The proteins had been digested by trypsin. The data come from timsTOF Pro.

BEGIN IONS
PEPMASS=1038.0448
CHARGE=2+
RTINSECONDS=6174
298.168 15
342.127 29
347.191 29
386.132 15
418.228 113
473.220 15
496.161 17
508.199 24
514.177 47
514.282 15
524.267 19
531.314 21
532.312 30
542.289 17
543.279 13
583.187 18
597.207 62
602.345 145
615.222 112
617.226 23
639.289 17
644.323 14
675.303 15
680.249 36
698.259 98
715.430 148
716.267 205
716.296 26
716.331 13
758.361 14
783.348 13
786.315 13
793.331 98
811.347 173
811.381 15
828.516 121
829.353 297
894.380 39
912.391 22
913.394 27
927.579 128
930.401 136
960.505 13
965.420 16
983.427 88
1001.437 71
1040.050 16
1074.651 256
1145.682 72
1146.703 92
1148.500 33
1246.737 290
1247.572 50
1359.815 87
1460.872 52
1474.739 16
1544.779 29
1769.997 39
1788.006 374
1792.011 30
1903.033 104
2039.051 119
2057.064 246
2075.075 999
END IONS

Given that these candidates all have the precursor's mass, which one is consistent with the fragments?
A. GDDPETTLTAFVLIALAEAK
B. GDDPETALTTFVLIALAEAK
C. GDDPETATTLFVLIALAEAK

(A)
Number of matched b and y ions: 23 for A, 17 for B and 17 for C.

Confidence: near certain
Annotated peaks: 2075.075 (precursor), 1788.006 (y17), 829.353 (b8), 1246.737 (y12), 1074.651 (y10), 716.267 (b7), 811.347 (b8-18), 715.430 (y7), 602.345 (y6), 930.401 (b9), 927.579 (y9), 828.516 (y8), 418.228 (y4), 615.222 (b6), 1903.033 (y18), 698.259 (b7-18), 983.427 (b10-18), 1359.815 (y13), 1145.682 (y11), 1001.437 (b10), 597.207 (b6-18), 1460.872 (y14), 1247.572 (b12), 514.177 (b5), 1769.997 (y17-18), 1148.500 (b11), 342.127 (DPE internal), 347.191 (y3), 1544.779 (b15), 912.391 (b9-18), 531.314 (y5), 496.161 (b5-18), 514.282 (y5-17)